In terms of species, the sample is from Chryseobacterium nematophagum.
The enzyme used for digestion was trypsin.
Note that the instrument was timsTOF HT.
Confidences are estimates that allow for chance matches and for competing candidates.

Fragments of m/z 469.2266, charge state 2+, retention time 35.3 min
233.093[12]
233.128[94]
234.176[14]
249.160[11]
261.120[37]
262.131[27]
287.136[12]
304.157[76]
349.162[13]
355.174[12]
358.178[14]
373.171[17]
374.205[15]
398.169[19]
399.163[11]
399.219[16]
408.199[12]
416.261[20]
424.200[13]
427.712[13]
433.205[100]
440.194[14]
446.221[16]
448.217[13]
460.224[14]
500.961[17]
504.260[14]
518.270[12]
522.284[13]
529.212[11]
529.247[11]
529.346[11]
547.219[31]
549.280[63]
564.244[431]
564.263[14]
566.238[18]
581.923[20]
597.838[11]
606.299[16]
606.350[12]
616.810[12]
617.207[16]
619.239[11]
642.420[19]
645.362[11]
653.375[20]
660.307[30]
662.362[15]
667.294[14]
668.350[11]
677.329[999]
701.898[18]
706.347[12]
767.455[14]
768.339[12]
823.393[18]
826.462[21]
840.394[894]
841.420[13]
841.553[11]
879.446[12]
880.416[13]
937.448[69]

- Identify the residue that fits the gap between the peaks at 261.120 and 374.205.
  Gap 113.085: leucine or isoleucine (L/I), residue mass 113.084.

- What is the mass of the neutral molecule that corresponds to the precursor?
  Result 936.439 Da; calc: (m/z − 1.00728) × 2.

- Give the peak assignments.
  233.128 a2
261.120 b2
287.136 y2-NH3
304.157 y2
374.205 b3
433.205 y3
460.224 precursor-H2O 2+
547.219 y4-NH3
564.244 y4
660.307 y5-NH3
677.329 y5
840.394 y6
937.448 precursor

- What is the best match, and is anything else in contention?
  PYIMEER
Probability correct: 0.98